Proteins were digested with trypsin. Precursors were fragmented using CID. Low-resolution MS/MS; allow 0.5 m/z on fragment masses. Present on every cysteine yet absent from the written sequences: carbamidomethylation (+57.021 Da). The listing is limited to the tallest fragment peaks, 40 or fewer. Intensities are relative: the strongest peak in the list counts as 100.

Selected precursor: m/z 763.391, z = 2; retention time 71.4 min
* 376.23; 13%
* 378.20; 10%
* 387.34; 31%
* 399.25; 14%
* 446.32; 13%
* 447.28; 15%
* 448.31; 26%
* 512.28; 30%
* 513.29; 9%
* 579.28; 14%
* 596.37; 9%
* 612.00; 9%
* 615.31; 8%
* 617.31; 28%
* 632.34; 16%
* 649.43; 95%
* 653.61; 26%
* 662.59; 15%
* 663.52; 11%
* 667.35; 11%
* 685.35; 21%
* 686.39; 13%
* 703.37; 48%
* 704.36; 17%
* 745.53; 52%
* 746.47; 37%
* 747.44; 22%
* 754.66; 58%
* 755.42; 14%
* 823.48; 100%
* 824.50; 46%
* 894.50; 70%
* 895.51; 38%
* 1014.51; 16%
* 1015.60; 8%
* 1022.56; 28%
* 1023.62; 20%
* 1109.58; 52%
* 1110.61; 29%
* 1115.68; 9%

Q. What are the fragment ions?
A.
- y4, 512.28
- y7, 823.48
- y8, 894.50
- y9, 1022.56
- y10, 1109.58
- y11^2, 612.00
- y12^2, 662.59
- b6, 632.34
- b7, 703.37
- b10, 1014.51
- b11, 1115.68
- b4-18, 399.25
- b6-17, 615.31
- b7-18, 685.35
- parent-18^2, 754.66
- y4 13C, 513.29
- b7 13C, 704.36
- y7 13C, 824.50
- y8 13C, 895.51
- b10 13C, 1015.60
- y9 13C, 1023.62
- y10 13C, 1110.61

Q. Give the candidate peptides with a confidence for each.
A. DSTLSQAPTITTYK, probability 0.99

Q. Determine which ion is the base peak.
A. m/z 823.48, ion y7, the last 7 residues (PTITTYK), charge 1+.

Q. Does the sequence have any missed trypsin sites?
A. None present.